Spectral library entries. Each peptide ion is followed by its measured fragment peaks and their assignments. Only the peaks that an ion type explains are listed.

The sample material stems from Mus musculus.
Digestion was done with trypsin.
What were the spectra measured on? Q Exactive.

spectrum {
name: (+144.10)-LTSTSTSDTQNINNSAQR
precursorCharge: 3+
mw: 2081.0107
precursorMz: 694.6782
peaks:
101.071	23 Q immonium
112.087	6 R-NH3 immonium
145.109	21 whole tag
158.093	10 y1-NH3+
171.077	15 int(TS-H2O)
175.119	46 y1+
189.087	13 int(TS)
199.072	11 int(DT-H2O)
200.103	6 int(AQ)
200.139	13 int(NI-CO)
212.103	7 int(TQ-H2O)
217.082	12 int(DT)
228.134	7 int(NI)
229.094	7 int(NN)
230.114	15 int(TQ)
230.197	10 a1+
258.193	19 b1+
286.151	18 y2-NH3+
303.178	16 y2+
359.241	16 b2+
374.215	18 y3+
428.264	16 b3-H2O+
446.273	17 b3+
461.247	22 y4+
529.311	31 b4-H2O+
547.322	19 b4+
558.264	10 y5-NH3+
575.290	34 y5+
616.342	37 b5-H2O+
634.354	18 b5+
672.306	23 y6-NH3+
689.333	100 y6+
717.391	22 b6-H2O+
735.401	8 b6+
802.417	35 y7+
899.432	17 y8-NH3+
916.459	48 y8+
919.453	8 b8-H2O+
937.460	34 b8+
1027.494	11 y9-NH3+
1044.517	9 y9+
}
How sure: 0.99

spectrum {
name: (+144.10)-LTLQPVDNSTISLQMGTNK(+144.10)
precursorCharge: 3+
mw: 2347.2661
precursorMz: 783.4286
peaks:
101.071	12 Q immonium
145.109	19 whole tag
169.134	20 int(PV-CO)
173.129	7 int(IS-CO)
187.144	5 int(TL-CO)
197.128	8 int(PV)
201.123	9 int(IS)
215.139	3 int(TL)
230.077	5 int(DN)
242.150	5 int(LQ)
258.193	7 b1+
291.215	22 y1+
312.156	17 int(PVD)
359.241	7 b2+
388.233	2 y2-NH3+
405.258	17 y2+
426.199	9 int(PVDN)
444.330	7 a3+
454.314	7 b3-H2O+
472.326	27 b3+
506.307	11 y3+
513.231	6 int(PVDNS)
545.316	6 y4-H2O+
546.301	2 y4-NH3+
563.328	39 y4+
572.390	8 a4+
582.376	4 b4-H2O+
600.384	100 b4+
676.354	2 y5-H2O+
694.367	27 y5+
796.509	9 b6+
804.413	7 y6-H2O+
805.399	13 y6-NH3+
822.423	8 y6+
911.532	10 b7+
1004.524	2 y8-H2O+
1005.519	2 y8-NH3+
1022.544	8 y8+
1025.574	2 b8+
1195.638	5 b10-H2O+
}
How sure: 0.99

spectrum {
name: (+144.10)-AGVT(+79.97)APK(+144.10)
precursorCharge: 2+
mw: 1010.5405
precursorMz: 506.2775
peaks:
145.109	26 whole tag
169.097	2 int(AP)
216.147	2 b1+
291.215	74 y1+
344.241	10 a3+
372.236	19 b3+
388.268	3 y2+
455.274	62 b4-H3PO4+
457.290	43 parent-H3PO4++
459.305	100 y3+
526.310	7 b5-H3PO4+
542.343	36 y4-H3PO4+
}
How sure: 0.99

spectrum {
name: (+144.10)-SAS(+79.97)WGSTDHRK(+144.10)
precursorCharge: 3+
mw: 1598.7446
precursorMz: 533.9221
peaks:
110.072	15 H immonium
112.087	2 R-NH3 immonium
145.109	8 whole tag
159.092	6 W immonium
204.147	5 a1+
224.162	2 y2++
232.141	6 b1+
275.185	1 a2+
284.178	12 y3-NH3++
291.215	18 y1+
292.691	100 y3++
294.168	7 int(HR)
303.179	2 b2+
372.200	9 b3-H3PO4+
430.290	2 y2-NH3+
447.316	1 y2+
472.755	4 y7++
501.265	13 parent-H3PO4+++
557.283	2 y8-NH3++
558.280	4 b4-H3PO4+
565.796	4 y8++
567.349	3 y3-NH3+
584.375	9 y3+
600.305	3 y9-H3PO4++
615.298	5 b5-H3PO4+
635.825	3 y10-H3PO4++
887.481	1 y6+
918.407	11 b8-H3PO4+
944.501	5 y7+
}
How sure: 0.99

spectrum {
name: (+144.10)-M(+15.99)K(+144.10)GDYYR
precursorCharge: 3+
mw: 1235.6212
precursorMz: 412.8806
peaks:
112.087	17 R-NH3 immonium
136.076	66 Y immonium
145.109	7 whole tag
157.108	2 y1-H2O+
158.093	14 y1-NH3+
175.119	48 y1+
321.156	8 y2-NH3+
338.182	5 y2+
368.700	9 b4++
391.548	100 parent-CH4SO+++
445.253	8 int(K(+144.10)GD)
473.250	26 y6++
484.220	1 y3-NH3+
501.246	44 y3+
616.271	2 y4+
672.392	6 b4-CH4SO+
673.294	9 y5+
835.458	2 b5-CH4SO+
}
How sure: 0.99